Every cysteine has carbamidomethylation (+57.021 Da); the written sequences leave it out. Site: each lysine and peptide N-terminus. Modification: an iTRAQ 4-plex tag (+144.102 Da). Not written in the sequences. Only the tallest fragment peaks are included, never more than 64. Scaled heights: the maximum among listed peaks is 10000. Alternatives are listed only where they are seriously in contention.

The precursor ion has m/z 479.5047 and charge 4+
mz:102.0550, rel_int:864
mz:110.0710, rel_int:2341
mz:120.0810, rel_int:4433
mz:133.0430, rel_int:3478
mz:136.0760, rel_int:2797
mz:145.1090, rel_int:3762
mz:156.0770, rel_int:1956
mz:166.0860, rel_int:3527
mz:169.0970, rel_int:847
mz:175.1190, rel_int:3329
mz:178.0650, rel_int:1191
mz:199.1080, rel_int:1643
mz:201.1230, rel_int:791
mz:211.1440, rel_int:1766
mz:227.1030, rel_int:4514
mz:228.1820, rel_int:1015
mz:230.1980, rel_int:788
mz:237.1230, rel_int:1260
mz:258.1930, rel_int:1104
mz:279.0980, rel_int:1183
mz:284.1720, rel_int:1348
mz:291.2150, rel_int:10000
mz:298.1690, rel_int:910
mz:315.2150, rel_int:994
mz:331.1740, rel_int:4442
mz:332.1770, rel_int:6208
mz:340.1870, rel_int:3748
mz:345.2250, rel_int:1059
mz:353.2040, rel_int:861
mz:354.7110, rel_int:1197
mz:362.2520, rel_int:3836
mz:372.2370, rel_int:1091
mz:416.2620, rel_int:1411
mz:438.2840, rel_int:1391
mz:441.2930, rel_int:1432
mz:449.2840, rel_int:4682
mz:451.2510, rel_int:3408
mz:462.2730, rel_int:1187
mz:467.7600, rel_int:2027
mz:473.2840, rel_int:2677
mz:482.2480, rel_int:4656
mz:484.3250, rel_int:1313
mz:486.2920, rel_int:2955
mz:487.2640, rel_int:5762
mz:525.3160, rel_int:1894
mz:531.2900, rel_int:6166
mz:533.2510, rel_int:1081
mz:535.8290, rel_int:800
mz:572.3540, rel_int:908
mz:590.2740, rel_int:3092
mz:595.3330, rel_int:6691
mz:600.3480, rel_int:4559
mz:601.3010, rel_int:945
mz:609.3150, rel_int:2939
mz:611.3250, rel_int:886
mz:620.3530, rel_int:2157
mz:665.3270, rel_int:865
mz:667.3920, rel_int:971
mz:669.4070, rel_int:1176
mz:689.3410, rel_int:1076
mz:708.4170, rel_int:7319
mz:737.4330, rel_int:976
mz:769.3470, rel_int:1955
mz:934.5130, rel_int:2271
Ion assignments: 291.2150 -> y1, 362.2520 -> y2, 449.2840 -> y3, 609.3150 -> y4, 769.3470 -> y5, 353.2040 -> b2, 482.2480 -> b3, 595.3330 -> b4, 298.1690 -> b4^2, 708.4170 -> b5, 354.7110 -> b5^2, 934.5130 -> b7, 467.7600 -> b7^2, 345.2250 -> y2-NH3, 340.1870 -> int. LPE, 102.0550 -> immonium E, 110.0710 -> immonium H, 133.0430 -> immonium C(cam), 145.1090 -> cleaved tag
Ranking: {"AHEILPELVCCSAK": "99%"}
Modifications: only the fixed ones | Formula: C77[13C]6H139N21[15N]2O24S2 | Calculated mass: 1913.9947 Da | Bond coverage: 10 of 13 | Order taken from the database: A1-H2, P6-E7, L8-V9

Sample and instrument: Taxon: Mus musculus. Experimental condition: material: sperm; itraq mix: Cmtm4 knockout and wild type. Digestion protease: trypsin. Note that the instrument was Q Exactive.